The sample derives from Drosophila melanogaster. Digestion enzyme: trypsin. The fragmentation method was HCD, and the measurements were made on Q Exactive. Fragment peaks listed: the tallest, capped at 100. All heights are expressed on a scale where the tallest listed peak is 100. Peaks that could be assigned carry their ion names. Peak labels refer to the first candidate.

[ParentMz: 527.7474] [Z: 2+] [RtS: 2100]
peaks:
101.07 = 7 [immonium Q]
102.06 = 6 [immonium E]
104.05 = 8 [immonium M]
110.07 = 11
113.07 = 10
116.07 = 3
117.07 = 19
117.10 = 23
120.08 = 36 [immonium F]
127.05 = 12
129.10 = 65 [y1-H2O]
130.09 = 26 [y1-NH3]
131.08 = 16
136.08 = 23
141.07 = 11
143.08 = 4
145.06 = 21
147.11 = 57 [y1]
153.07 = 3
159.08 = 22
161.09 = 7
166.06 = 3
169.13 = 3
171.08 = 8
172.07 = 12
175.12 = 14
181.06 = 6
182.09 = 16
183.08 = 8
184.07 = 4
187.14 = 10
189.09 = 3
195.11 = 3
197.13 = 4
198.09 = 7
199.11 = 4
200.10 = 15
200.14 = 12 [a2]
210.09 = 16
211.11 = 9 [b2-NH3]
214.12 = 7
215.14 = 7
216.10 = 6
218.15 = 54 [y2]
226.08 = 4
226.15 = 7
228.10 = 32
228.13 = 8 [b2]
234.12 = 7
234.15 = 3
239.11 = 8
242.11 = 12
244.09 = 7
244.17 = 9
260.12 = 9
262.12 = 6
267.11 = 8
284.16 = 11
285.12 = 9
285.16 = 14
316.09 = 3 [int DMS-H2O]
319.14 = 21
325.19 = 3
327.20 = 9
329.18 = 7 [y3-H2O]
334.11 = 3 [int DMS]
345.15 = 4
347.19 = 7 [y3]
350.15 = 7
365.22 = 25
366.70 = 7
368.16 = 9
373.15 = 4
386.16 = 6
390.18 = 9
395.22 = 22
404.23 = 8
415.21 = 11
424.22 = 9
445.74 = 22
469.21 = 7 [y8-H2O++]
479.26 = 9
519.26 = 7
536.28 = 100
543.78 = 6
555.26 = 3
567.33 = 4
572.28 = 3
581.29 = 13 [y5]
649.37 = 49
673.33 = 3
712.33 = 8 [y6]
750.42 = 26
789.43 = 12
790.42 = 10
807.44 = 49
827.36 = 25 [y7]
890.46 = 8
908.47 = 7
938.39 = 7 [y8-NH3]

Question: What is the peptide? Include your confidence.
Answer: VQDMSFEAK
Posterior probability: 99%

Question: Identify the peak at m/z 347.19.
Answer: m/z 347.19: y3, the last 3 residues (EAK), charge 1+.

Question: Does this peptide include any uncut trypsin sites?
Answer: The peptide contains none.

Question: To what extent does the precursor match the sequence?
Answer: The deviation from the calculated m/z of 527.7473 is +0.1 ppm.